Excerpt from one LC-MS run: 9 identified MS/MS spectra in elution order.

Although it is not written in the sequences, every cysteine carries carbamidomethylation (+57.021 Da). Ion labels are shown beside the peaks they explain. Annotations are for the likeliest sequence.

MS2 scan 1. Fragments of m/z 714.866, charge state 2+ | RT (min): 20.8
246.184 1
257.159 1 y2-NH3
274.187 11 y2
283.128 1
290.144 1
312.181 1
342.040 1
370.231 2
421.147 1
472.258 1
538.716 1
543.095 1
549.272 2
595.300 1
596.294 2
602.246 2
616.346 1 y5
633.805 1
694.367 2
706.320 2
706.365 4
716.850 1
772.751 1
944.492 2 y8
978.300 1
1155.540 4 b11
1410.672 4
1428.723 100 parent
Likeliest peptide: RVGGDNDVQVDVR
Posterior probability: 90%
Mods: none | Chemical formula: C57H97N21O22 | Share of listed intensity explained: 77% | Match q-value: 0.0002 | Species: Caulobacter vibrioides | Precursor neutral mass: 1427.717 Da | Residues the ladder does not order: R1-D5, N6-V8, Q9-D11, V12-R13

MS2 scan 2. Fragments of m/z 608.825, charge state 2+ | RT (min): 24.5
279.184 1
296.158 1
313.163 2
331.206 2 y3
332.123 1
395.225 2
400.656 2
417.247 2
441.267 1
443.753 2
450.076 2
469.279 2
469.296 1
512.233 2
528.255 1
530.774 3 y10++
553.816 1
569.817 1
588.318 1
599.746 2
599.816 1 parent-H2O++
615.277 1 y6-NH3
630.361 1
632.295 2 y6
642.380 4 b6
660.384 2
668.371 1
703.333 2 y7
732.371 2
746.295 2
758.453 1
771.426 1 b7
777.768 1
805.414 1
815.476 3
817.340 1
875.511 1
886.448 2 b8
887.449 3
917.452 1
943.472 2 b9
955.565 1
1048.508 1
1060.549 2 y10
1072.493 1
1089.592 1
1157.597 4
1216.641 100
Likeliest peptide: RPFLAGEDGVR
Posterior probability: 90%
Mods: none | Chemical formula: C53H85N17O16 | Share of listed intensity explained: 12% | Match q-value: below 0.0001 | Species: Caulobacter vibrioides | Precursor neutral mass: 1215.635 Da | Residues the ladder does not order: P2-L4, V10-R11

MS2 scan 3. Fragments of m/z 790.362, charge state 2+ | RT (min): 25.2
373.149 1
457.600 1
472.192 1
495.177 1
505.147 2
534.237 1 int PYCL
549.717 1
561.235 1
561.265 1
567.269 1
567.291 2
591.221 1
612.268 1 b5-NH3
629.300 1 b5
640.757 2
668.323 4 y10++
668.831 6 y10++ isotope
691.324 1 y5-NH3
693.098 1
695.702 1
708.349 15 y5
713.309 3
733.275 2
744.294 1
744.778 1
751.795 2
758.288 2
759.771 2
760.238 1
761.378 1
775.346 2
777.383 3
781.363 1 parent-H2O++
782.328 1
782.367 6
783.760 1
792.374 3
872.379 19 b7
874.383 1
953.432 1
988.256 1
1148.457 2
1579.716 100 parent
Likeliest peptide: EDERVQDPYCLR
Posterior probability: 90%
Mods: only the fixed ones | Chemical formula: C65H102N20O24S | Share of listed intensity explained: 73% | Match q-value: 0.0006 | Species: Caulobacter vibrioides | Precursor neutral mass: 1578.709 Da | Residues the ladder does not order: E1-D2, E3-V5, Q6-D7, P8-R12

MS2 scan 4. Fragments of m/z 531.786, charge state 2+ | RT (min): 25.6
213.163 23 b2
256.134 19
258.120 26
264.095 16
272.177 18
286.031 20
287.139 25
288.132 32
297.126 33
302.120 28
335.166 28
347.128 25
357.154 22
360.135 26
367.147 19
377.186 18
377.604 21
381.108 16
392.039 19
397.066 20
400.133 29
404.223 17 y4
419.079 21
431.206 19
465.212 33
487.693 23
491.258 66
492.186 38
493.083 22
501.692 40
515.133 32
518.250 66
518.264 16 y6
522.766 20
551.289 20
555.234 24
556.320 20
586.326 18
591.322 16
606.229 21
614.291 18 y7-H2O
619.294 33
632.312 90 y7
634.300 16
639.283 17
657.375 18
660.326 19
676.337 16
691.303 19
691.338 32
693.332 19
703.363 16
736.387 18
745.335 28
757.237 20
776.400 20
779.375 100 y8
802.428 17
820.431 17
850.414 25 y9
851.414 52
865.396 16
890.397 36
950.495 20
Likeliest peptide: LVAFNGGTAGR
Posterior probability: 99%
Mods: none | Chemical formula: C46H75N15O14 | Share of listed intensity explained: 17% | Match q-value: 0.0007 | Species: Caulobacter vibrioides | Precursor neutral mass: 1061.557 Da | Residues the ladder does not order: L1-V2, T8-R11

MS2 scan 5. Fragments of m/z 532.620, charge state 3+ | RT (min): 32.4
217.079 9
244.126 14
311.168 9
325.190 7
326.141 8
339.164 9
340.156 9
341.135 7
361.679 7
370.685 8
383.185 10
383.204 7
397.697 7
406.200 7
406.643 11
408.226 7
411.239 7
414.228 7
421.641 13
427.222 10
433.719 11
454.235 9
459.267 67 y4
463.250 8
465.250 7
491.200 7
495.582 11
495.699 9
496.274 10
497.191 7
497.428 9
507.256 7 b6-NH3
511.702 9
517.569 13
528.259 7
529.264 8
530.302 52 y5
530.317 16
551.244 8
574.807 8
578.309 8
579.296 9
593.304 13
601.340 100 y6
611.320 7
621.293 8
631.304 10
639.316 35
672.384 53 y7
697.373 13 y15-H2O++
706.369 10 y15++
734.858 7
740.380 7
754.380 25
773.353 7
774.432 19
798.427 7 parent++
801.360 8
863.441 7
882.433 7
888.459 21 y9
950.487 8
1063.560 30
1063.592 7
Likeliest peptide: LAPGANALDTAAAVNAR
Posterior probability: 90%
Mods: none | Chemical formula: C67H114N22O23 | Share of listed intensity explained: 37% | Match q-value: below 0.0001 | Species: Caulobacter vibrioides | Precursor neutral mass: 1594.838 Da | Residues the ladder does not order: L1-A2, P3-L8, D9-T10, V14-R17

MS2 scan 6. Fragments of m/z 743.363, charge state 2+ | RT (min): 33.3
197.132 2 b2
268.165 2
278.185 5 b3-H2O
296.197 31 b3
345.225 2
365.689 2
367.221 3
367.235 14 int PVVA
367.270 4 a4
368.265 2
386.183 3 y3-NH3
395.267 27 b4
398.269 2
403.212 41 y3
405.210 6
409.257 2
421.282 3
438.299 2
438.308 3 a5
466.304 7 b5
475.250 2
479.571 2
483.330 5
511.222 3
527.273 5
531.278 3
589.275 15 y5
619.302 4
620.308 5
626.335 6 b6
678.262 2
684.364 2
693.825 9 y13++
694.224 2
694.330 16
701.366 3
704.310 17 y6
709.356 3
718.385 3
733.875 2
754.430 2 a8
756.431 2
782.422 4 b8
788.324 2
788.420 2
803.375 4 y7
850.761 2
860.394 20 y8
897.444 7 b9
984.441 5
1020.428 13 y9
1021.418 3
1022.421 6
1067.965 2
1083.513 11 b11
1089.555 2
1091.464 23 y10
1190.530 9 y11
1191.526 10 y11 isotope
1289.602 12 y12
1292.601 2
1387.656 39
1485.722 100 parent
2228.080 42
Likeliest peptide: VPVVACGVDADPMR
Posterior probability: 99%
Mods: only the fixed ones | Chemical formula: C62H104N18O20S2 | Share of listed intensity explained: 67% | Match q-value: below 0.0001 | Species: Caulobacter vibrioides | Precursor neutral mass: 1484.711 Da | Residues the ladder does not order: A10-D11, P12-R14

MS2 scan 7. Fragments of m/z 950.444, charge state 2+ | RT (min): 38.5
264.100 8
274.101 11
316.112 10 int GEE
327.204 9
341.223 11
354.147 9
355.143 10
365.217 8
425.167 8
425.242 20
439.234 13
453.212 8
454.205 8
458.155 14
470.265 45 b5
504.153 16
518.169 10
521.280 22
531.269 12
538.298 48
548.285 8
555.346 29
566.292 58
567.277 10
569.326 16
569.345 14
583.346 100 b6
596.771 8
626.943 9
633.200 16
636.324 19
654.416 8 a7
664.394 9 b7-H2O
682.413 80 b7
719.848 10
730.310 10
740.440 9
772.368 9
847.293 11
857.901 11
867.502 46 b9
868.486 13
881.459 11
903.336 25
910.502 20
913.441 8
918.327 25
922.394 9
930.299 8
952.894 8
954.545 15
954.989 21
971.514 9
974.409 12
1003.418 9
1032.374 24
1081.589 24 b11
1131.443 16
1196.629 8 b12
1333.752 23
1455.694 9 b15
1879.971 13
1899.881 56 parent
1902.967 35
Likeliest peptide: LEGGLIVGQDVDDSGEEAP
Posterior probability: 90%
Mods: none | Chemical formula: C79H126N20O34 | Share of listed intensity explained: 33% | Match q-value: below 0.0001 | Species: Caulobacter vibrioides | Precursor neutral mass: 1898.873 Da | Residues the ladder does not order: L1-L5, G8-Q9, D10-V11, D13-G15, E16-P19

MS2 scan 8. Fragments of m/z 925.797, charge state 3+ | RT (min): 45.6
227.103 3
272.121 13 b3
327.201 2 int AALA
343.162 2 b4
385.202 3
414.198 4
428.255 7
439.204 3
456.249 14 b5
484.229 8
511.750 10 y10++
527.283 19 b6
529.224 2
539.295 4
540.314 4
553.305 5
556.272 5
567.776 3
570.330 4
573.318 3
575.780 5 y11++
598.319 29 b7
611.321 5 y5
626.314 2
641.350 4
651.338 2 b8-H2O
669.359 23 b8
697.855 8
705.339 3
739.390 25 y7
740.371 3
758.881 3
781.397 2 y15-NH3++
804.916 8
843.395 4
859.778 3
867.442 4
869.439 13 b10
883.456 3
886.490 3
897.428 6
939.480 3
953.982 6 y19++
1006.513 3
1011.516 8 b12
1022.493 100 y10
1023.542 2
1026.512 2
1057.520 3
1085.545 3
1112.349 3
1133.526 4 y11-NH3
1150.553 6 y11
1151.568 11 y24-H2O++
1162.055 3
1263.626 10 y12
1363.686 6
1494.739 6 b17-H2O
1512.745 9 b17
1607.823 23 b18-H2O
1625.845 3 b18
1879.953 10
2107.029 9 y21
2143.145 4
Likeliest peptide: AEAALAAAAEAAGETLTLQPGEGAFYGPK
Posterior probability: 90%
Mods: none | Chemical formula: C123H191N31O42 | Share of listed intensity explained: 70% | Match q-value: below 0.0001 | Species: Caulobacter vibrioides | Precursor neutral mass: 2774.369 Da | Residues the ladder does not order: A1-A3, A9-E10, G13-T17, P20-E22, G23-A24, F25-K29

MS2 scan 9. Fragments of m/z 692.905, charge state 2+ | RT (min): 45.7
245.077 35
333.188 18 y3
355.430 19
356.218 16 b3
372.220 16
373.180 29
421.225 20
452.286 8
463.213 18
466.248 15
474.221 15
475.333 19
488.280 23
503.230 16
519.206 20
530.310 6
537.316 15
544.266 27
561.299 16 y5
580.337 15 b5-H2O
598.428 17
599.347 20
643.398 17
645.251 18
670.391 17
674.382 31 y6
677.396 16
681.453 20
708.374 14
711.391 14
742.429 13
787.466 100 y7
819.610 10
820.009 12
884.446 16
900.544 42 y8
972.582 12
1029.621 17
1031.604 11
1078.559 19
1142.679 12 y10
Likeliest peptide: EILELILVETGR
Posterior probability: 99%
Mods: none | Chemical formula: C62H109N15O20 | Share of listed intensity explained: 31% | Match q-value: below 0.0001 | Species: Caulobacter vibrioides | Precursor neutral mass: 1383.795 Da | Residues the ladder does not order: E1-I2, V8-E9, T10-R12

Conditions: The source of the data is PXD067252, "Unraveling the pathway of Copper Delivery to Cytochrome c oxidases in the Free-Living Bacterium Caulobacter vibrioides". The sample material stems from Caulobacter vibrioides NA1000. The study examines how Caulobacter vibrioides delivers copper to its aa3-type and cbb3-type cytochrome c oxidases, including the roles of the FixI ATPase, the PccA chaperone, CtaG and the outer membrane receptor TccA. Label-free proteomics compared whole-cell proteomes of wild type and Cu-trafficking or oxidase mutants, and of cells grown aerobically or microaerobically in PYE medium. Recorded for this sample: strain: NA1000; material: whole cells. Proteolysis was carried out with trypsin. Acquired on timsTOF Pro.